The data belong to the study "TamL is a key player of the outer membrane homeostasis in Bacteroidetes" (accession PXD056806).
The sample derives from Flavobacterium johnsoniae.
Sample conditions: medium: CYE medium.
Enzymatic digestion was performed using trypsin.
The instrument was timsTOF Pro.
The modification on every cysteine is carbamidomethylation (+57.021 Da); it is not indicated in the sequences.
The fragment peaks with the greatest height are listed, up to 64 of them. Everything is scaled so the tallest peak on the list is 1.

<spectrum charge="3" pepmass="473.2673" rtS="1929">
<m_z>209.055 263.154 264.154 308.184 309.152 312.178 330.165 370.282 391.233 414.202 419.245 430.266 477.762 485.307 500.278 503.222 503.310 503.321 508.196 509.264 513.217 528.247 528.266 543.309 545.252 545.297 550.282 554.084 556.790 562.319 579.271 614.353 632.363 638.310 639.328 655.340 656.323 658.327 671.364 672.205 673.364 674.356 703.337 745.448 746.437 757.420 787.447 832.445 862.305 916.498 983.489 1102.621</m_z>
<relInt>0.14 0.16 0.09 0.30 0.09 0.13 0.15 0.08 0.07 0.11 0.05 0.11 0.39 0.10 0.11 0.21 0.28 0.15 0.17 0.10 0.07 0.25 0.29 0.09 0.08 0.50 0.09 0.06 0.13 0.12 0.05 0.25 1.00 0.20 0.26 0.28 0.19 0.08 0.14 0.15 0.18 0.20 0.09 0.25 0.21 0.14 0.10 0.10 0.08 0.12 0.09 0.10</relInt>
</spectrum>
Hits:
1) KSTLDQIEDIKK (probable)
Modified residues: none | Elemental formula: C61H108N16O22 | Calculated monoisotopic mass: 1416.7824 Da | Precursor mass error: -1.6 ppm | Observed mass: 1416.780 Da
Labelled peaks:
503.32 → y4
632.36 → y5 +E
745.45 → y6 +I
430.27 → b4
545.30 → b5 +D
673.36 → b6 +Q
370.28 → y3-18
485.31 → y4-18
614.35 → y5-18
528.27 → b5-17
655.34 → b6-18
656.32 → b6-17
330.17 → internal-TLD